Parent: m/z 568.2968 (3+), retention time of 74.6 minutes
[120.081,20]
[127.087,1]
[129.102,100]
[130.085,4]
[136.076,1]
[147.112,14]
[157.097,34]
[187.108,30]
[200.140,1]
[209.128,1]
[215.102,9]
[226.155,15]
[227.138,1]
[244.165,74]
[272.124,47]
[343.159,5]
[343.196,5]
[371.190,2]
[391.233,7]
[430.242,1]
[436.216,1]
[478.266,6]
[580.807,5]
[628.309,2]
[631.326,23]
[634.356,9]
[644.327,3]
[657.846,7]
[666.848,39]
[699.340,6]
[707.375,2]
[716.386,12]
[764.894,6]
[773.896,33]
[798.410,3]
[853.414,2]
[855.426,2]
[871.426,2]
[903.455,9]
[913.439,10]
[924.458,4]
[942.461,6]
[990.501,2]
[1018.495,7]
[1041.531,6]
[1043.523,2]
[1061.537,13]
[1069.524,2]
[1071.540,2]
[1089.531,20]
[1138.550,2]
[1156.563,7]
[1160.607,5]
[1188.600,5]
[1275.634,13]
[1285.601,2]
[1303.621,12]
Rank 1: GVDVATTRPGDGVSFPK, firm
Mods: none | Elemental formula: C74H119N21O25 | Monoisotopic mass: 1701.8686 Da | Explained intensity: 80% | Backbone bonds with an ion: 12 of 16 | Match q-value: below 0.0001 | Protein match: peptidylprolyl isomerase (CHLRE_13g586300v5, A8HUK0) | Position in protein: 2-18 | Taxon: Chlamydomonas reinhardtii | Measured neutral mass: 1701.869 Da | Order taken from the database: G1-V2, P9-D11, G12-V13
Ion assignments: 129.102 a2, 244.165 y2, 272.124 b3, 666.848 y13^2, 157.097 b2, 773.896 y15^2, 187.108 int VS, 631.326 y12^2, 120.081 F immonium, 226.155 y2-H2O, 147.112 y1, 716.386 y14^2, 634.356 y6, 215.102 int VD, 903.455 y9, 657.846 y13-H2O^2, 391.233 y3, 478.266 y4, 1041.531 a11, 764.894 y15-H2O^2, 580.807 y11^2, 1160.607 y11, 343.196 a4, 130.085 y1-NH3, 644.327 b7, 1069.524 b11, 371.190 b4, 707.375 y14-H2O^2, 430.242 int ATTR, 227.138 y2-NH3

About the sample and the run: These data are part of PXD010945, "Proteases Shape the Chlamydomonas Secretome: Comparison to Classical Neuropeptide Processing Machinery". Species: Chlamydomonas reinhardtii. Conditions of this sample: material: soluble secretome of mating gametes; extract: SDS-PAGE gel slice, tryptic digest. Proteolytic enzyme: trypsin. The instrument used was Orbitrap Fusion.